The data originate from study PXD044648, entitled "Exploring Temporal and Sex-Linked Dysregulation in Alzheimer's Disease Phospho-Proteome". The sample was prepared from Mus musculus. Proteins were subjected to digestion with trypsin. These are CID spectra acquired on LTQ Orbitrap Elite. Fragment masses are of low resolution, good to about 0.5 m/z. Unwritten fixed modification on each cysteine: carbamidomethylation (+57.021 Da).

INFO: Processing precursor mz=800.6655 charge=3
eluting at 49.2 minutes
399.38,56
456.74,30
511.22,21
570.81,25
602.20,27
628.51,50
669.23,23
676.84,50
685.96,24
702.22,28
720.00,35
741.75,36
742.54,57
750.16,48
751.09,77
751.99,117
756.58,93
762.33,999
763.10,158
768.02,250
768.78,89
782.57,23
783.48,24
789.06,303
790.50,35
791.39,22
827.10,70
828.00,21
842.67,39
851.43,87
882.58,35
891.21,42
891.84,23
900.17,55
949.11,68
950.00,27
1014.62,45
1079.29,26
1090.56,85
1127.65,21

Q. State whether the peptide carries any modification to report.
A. Yes. Modification(s): phosphorylation on S7.

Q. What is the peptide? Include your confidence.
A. QDEMDES[+79.9663]DDDLDDKPSPIKK
P(correct): 95%
Runners-up: none in contention

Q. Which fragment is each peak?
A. 399.38 = y7++, 570.81 = y10++, 602.20 = b5-NH3+, 628.51 = y11++, 685.96 = y12++, 751.99 = b19+++ or y19-H2O+++, 768.02 = precursor-H3PO4+++, 827.10 = y14++, 842.67 = y15-H3PO4++, 900.17 = y16-H3PO4++